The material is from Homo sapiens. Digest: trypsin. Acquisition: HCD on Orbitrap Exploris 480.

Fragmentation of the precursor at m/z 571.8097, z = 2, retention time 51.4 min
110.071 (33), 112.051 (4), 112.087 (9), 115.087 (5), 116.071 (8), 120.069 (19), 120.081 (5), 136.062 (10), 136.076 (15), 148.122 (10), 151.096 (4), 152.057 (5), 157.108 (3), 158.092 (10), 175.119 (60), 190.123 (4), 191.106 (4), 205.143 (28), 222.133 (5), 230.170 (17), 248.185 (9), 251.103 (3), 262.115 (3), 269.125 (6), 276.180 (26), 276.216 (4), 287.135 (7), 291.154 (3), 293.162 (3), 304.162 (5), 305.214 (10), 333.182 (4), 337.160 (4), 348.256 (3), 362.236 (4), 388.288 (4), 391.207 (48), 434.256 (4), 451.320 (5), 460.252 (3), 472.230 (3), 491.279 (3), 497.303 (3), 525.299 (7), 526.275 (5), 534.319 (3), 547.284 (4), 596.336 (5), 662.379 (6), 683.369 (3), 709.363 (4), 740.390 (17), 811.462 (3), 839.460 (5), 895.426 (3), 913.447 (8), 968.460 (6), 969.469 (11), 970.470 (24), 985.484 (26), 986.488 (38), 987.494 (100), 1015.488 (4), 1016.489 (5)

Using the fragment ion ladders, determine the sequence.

The precursor's neutral mass is 1141.605 Da, given m/z 571.8097 and charge 2+.

The y-ion series, read from the C-terminus, with a start of 19.018 (water plus a proton):
y1 175.119: +156.101 = R
y2 304.162: +129.043 = E
y ion 460.252: +156.090 = possibly R, or G + V (order not shown)
y ion 547.284: +87.032 = S
MH+ - last y ion: 595.33 = possibly Q + Y, after taking off the terminal +304.21 (order not shown)

Start at 1.007 (a proton) and follow the b series from the N-terminus:
b1 362.236: +361.229 = G with the terminal +304.21
b2 525.299: +163.063 = Y
b3 596.336: +71.037 = A
b4 683.369: +87.033 = S
b5 740.390: +57.021 = G
b6 839.460: +99.070 = V
The last b ion falls 285.14 short of MH+ minus water, which corresponds to possibly E + R, or V + W (order not shown)

The match is [+304.2071]-GYASGVER (calculated mass 1141.605 Da).

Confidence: 99%
Assignments: 175.119 y1 | 740.390 b5 | 136.076 Imm-Y | 158.092 y1-NH3 | 305.214 whole tag | 112.087 Imm-R-NH3 | 287.135 y2-NH3 | 525.299 b2 | 596.336 b3 | 304.162 y2 | 839.460 b6 | 362.236 b1 | 547.284 y5 | 460.252 y4 | 811.462 a6 | 683.369 b4 | 157.108 y1-H2O | 497.303 a2